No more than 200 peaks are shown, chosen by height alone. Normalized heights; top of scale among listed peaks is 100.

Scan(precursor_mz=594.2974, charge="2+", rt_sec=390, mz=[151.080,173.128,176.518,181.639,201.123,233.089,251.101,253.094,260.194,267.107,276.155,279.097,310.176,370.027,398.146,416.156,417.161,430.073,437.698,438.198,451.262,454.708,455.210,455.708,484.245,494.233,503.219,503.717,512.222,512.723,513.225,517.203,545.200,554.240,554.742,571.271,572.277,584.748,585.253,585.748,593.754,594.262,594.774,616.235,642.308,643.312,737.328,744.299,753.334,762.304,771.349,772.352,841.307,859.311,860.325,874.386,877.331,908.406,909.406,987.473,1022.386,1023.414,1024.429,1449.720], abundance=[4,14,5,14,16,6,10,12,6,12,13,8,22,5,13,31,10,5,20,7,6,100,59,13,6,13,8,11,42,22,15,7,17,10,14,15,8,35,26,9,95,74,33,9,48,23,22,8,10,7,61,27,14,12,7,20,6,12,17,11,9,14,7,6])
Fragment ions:
ion	m/z
y2	276.16
y7	737.33
y8	874.39
y8++	437.70
y9	987.47
y9++	494.23
b2	201.12
b4	451.26
a2	173.13
y8++ isotope	438.20
First choice: TVLHSTGTDEK (prob. 0.90)
Mods: none
Chemical formula: C49H82N14O20
Error: -2.3 ppm
Share of listed intensity explained: 12%
Neutral mass: 1186.580 Da
Likely also present: YDHEASSSYK (2+), giving b2 279.10, y2 310.18, b3 416.16, b4 545.20, y5 571.27, b5 616.24, y6 642.31, y7 771.35, b8 877.33, y8 908.41

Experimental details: The sample under study is from Saccharomyces cerevisiae. For digestion, trypsin was used. The instrument in this experiment was Orbitrap Eclipse; ions were fragmented by HCD.